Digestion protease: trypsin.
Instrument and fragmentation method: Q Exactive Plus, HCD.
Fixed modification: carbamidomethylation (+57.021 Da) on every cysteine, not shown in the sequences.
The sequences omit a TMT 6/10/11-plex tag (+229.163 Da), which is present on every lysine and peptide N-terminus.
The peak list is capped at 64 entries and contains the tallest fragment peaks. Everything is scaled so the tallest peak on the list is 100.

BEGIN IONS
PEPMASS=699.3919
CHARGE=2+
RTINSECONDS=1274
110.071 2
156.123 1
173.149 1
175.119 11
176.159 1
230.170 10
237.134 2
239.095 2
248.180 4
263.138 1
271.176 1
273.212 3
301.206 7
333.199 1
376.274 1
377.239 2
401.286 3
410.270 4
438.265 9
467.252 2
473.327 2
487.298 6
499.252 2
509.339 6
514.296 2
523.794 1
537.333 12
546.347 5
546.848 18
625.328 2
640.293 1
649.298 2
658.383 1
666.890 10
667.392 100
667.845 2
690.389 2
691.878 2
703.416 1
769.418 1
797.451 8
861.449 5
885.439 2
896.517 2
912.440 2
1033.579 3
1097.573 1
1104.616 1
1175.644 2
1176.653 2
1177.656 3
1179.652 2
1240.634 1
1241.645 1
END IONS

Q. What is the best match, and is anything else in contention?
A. AHVPM[Oxidation]SEILR
Confidence: 0.99

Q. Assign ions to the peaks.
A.
667.39	p-CH4SO++
537.33	b3
175.12	y1
230.17	cleaved tag
438.27	b2
797.45	y7-CH4SO
301.21	b1
509.34	a3
861.45	y7
410.27	a2
273.21	a1
1033.58	y9-CH4SO
401.29	y3
896.52	y8-CH4SO
690.39	p-H2O++
110.07	immonium H
499.25	b7++
1097.57	y9
271.18	y2-NH3

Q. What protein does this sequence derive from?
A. Elongation factor G (fusA, A0A6P1ZPD8), residues 635 to 644.

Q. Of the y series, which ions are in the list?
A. y1, y3, y7 and y9.

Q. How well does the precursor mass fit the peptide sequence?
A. Compared with the calculated m/z (699.3923), the error amounts to -0.5 ppm.